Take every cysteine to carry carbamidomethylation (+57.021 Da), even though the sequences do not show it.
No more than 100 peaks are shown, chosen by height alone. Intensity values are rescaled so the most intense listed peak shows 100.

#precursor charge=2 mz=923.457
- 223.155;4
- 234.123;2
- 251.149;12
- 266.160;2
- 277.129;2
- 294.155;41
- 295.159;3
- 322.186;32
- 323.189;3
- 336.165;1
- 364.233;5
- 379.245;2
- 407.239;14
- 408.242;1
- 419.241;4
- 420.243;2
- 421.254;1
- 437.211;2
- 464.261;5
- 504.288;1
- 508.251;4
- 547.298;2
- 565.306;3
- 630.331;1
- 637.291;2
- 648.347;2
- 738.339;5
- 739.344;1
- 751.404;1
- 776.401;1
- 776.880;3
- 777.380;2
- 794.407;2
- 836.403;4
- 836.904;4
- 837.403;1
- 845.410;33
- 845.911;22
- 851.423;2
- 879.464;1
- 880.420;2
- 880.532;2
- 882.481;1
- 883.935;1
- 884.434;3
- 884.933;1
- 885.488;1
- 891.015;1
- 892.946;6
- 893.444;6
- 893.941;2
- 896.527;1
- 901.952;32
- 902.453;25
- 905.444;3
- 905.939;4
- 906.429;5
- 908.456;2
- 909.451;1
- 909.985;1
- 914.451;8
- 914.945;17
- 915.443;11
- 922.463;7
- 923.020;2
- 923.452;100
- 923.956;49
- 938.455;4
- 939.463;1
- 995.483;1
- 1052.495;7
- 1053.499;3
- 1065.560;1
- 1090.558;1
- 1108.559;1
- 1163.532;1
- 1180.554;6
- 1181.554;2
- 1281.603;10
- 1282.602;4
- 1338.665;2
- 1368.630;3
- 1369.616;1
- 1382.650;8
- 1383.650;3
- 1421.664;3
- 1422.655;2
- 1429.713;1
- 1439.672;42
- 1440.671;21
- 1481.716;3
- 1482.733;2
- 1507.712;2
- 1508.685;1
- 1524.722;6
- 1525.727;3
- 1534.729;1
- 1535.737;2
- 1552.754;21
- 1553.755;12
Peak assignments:
y2	322.186
y3	437.211
y4	508.251
y5	637.291
y6	738.339
y7	851.423
y8	938.455
y9	1052.495
y10	1180.554
y11	1281.603
y12	1382.650
y13	1439.672
y14	1552.754
y14^2	776.880
y15^2	845.410
b2	294.155
b3	407.239
b4	464.261
b5	565.306
b7	794.407
b8	908.456
b9	995.483
b12	1338.665
b14	1524.722
b15^2	836.403
y10-NH3	1163.532
y13-H2O	1421.664
y14-NH3	1535.737
b5-H2O	547.298
b6-H2O	648.347
b7-H2O	776.401
b10-H2O	1090.558
a2	266.160
a3	379.245
precursor-H2O^2	914.451
precursor-NH3^2	914.945
precursor^2	923.452
int. HL-CO	223.155
int. HL	251.149
b2 M+1	295.159
y2 M+1	323.189
b3 M+1	408.242
y6 M+1	739.344
y14^2 M+1	777.380
b15^2 M+1	836.904
b15^2 M+2	837.403
y15^2 M+1	845.911
precursor-NH3^2 M+1	915.443
precursor^2 M+1	923.956
y8 M+1	939.463
y9 M+1	1053.499
y10 M+1	1181.554
y11 M+1	1282.602
y12 M+1	1383.650
y13 M+1	1440.671
b14 M+1	1525.727
y14 M+1	1553.755
Candidate: [+43.0058]-LHLGTTQNSLTEADFR (high, 99%)
Theoretical neutral mass: 1844.9017 Da
Bonds covered: 15 of 15
Protein match: Vacuolar protein sorting-associated protein 4B (VPS4B, O75351)
Protein positions: 312-327
Taxon: Homo sapiens
Order not fixed by the main ion series: none

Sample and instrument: Biological source: Homo sapiens. Conditions of this sample: strain: BT-474; material: cultured breast cancer cells; extract: full proteome, hydrophilic strong anion exchange fractionation; fraction: 10. Digest: trypsin. Ion dissociation was performed by HCD.